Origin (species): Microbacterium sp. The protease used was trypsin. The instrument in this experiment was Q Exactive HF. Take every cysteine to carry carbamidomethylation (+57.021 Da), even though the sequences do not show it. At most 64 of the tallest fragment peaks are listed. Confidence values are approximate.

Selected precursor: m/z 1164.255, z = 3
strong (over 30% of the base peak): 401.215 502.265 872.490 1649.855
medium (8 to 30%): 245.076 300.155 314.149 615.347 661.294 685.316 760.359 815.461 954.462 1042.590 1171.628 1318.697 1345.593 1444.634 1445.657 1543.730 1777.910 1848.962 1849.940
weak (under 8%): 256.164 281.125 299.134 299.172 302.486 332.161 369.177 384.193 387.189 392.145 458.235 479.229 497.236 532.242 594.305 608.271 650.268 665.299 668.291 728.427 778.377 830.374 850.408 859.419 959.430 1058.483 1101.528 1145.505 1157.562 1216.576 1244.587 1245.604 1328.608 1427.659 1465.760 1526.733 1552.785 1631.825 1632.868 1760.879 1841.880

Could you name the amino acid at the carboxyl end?
Residue: arginine (R).

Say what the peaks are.
internal DE (245.08), internal PSN-H2O (281.13), internal PSN (299.13), y5-H2O^2 (299.17), b3 (300.16), internal PSF-H2O (314.15), internal PSF (332.16), b4-H2O (369.18), y3-NH3 (384.19), b4 (387.19), internal FDE (392.15), y3 (401.22), internal PSFF (479.23), internal PSNPT (497.24), y4 (502.27), internal PTAFD (532.24), internal PSFFE (608.27), y5 (615.35), b7-NH3 (668.29), b7 (685.32), y6 (728.43), y7 (815.46), y8 (872.49), b10 (954.46), y10 (1042.59), b11 (1101.53), y11 (1171.63), y12 (1318.70), b13 (1345.59), b14-NH3 (1427.66), b14 (1444.63), y13 (1465.76), b15 (1543.73), y14 (1552.79), y15-H2O (1631.83), y15 (1649.86), y16-NH3 (1760.88), y16 (1777.91), b18 (1841.88), y17 (1848.96)

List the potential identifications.
EAVSPSNPTAFDEVVVAQPSFFEGLGSLLTPER
Chance of being right: 0.99
Next best: none

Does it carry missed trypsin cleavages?
No missed cleavages.

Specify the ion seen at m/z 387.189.
Assignment for m/z 387.189: b4, i.e. the first 4 residues (EAVS), charge 1+.